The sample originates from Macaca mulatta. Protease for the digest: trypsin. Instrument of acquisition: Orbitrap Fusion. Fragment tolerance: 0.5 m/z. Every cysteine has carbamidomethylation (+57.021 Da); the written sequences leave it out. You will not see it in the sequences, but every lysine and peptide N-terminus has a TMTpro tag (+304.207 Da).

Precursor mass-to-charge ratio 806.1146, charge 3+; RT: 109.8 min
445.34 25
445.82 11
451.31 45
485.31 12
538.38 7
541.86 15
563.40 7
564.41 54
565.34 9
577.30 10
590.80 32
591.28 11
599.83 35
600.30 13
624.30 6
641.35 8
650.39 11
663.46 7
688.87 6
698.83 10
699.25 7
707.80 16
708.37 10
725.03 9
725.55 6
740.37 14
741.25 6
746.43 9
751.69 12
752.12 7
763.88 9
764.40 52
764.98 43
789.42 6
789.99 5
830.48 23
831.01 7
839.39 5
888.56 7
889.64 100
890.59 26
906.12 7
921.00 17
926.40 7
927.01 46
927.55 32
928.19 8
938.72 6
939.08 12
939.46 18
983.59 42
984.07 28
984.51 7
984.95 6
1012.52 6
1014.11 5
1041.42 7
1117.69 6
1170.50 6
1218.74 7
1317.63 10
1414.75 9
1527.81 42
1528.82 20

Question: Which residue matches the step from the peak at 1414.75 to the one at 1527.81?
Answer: Taking the difference yields 113.06, in agreement with leucine or isoleucine (L/I), residue mass 113.08.

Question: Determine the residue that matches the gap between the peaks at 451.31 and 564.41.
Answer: Spacing 113.10 -> leucine or isoleucine (L/I), residue mass 113.08.

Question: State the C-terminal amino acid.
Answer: Lysine (K).

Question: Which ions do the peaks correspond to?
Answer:
m/z 445.34: y5²⁺
m/z 451.31: y1
m/z 564.41: y2
m/z 565.34: y2 isotope
m/z 590.80: b8-H2O²⁺
m/z 599.83: b8²⁺
m/z 641.35: b9-H2O²⁺
m/z 650.39: b9²⁺ or y9-H2O²⁺
m/z 663.46: y3
m/z 698.83: b10-H2O²⁺
m/z 707.80: b10²⁺
m/z 764.40: b11²⁺
m/z 889.64: y5
m/z 890.59: y5 isotope
m/z 927.01: b14²⁺
m/z 983.59: b15²⁺
m/z 1012.52: b6
m/z 1117.69: y7
m/z 1218.74: y8
m/z 1317.63: y9
m/z 1414.75: b10
m/z 1527.81: b11
m/z 1528.82: b11 isotope

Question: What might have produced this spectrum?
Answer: YSAWAESVTDLPEVIK - 0.99

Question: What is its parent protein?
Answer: Complement component C7 (C7, A0A1D5Q0A8), residues 415 to 430; it is shared, with other genes numbering 1.

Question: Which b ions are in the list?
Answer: b6, b8, b10, b11, b14 and b15.

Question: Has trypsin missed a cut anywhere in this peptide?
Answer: Count: 0.